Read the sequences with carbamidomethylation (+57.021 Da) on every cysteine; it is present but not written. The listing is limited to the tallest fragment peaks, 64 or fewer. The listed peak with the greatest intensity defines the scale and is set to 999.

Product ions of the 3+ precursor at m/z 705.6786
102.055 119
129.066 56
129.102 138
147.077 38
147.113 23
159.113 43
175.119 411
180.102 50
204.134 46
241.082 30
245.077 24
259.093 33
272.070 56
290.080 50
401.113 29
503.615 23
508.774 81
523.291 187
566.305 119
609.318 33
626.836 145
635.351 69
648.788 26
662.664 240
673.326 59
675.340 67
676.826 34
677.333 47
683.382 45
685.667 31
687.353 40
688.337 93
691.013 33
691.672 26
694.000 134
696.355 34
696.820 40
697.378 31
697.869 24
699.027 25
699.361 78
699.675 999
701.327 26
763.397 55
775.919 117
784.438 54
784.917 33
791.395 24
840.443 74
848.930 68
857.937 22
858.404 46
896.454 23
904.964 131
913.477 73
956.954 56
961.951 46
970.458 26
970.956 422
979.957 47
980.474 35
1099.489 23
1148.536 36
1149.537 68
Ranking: {"ECEEGQIPRPRPQHPER": "65%"}
Measured neutral mass: 2114.014 Da
Marked peaks: a1 at 102.055, y1 at 175.119, int(EE-H2O) at 241.082, int(EE) at 259.093, b2-H2O at 272.070, b2 at 290.080, b3-H2O at 401.113, y8^2 at 508.774, y14^3 at 566.305, y15^3 at 609.318, y10-NH3^2 at 626.836, y10^2 at 635.351, y16^3 at 662.664, b11^2 at 676.826, b11^2 13C at 677.333, y11-NH3^2 at 683.382, parent-H2O^3 at 699.675, y6 at 763.397, y13-NH3^2 at 775.919, y13^2 at 784.438, y14-NH3^2 at 840.443, y15-NH3^2 at 904.964, y15^2 at 913.477, b16-H2O^2 at 961.951, b16^2 at 970.956, b9 at 1099.489

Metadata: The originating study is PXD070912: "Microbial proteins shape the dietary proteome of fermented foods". Recorded for this sample: material: tempeh; extract: SDS lysate, S-Trap tryptic peptides. Digested with trypsin. The mass spectrometer used was Orbitrap Exploris 480, with HCD as the fragmentation method.